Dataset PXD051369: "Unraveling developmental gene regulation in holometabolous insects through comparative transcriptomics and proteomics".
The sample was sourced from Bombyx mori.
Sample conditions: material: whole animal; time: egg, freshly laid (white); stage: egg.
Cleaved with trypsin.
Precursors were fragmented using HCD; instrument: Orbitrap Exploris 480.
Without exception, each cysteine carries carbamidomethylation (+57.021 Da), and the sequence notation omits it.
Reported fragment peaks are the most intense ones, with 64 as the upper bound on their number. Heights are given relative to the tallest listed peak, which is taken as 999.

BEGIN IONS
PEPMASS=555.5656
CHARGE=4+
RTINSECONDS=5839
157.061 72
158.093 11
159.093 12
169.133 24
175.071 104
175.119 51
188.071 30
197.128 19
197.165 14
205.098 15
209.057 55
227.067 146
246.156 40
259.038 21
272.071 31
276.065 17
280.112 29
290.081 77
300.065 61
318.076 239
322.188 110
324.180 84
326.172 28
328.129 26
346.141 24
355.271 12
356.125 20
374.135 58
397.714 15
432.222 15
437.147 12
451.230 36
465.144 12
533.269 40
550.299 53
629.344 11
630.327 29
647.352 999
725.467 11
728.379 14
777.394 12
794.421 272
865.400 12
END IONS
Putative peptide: KIIPIDEHIGISISGLTADAR - 0.90
Mods: none
Molecular formula: C98H167N27O31
Precursor mass error: +0.5 ppm
Backbone bonds with an ion: 5 of 20
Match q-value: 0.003
Protein: Proteasome subunit alpha type (A0A8R1WES0)
Protein's organism: Bombyx mori
Measured neutral mass: 2218.233 Da
Matched peaks: y1 (175.12), y2 (246.16), y5 (533.27), b3-H2O 2+ (169.13), y4 (432.22), b3 (355.27), y1-NH3 (158.09)